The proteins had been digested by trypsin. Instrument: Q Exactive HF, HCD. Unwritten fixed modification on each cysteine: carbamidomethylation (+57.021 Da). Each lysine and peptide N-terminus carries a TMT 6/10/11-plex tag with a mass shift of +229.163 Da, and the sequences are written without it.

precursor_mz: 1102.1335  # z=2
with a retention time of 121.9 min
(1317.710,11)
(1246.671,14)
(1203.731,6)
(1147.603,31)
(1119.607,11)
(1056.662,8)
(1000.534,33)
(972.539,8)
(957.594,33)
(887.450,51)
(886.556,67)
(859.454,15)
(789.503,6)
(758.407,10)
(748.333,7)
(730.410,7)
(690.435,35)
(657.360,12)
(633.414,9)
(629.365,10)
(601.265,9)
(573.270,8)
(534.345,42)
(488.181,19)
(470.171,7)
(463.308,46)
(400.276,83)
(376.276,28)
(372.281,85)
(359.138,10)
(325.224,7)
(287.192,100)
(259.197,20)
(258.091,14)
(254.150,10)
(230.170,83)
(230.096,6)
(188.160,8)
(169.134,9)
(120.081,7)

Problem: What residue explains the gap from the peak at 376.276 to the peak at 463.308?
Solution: The separation is 87.032, consistent with serine (S) at residue mass 87.032.

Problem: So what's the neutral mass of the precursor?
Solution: 2202.252 Da = 2 × (m/z − 1.00728).

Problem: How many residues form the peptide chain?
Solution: Its length is 17 residues.

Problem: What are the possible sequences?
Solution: GLPCTELFVAPVGVASK (firm, 99%)

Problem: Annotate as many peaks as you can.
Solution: 376.276 (y1), 463.308 (y2), 534.345 (y3), 633.414 (y4), 690.435 (y5), 789.503 (y6), 886.556 (y7), 957.594 (y8), 1056.662 (y9), 1203.731 (y10), 287.192 (b1), 400.276 (b2), 657.360 (b4), 758.407 (b5), 887.450 (b6), 1000.534 (b7), 1147.603 (b8), 1246.671 (b9), 1317.710 (b10), 259.197 (a1), 372.281 (a2), 629.365 (a4), 730.410 (a5), 859.454 (a6), 972.539 (a7), 1119.607 (a8), 230.096 (int(PC-CO)), 254.150 (int(PVG)), 258.091 (int(PC)), 359.138 (int(PCT)), 488.181 (int(PCTE)), 601.265 (int(PCTEL)), 748.333 (int(PCTELF)), 120.081 (imm. F), 230.170 (intact tag)

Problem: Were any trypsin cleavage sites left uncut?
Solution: Count: 0.

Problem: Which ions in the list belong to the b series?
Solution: b1, b2, b4, b5, b6, b7, b8, b9 and b10.

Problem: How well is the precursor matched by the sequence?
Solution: The deviation from the calculated m/z of 1102.1317 is +1.7 ppm.

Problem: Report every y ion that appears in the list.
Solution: y1, y2, y3, y4, y5, y6, y7, y8, y9 and y10.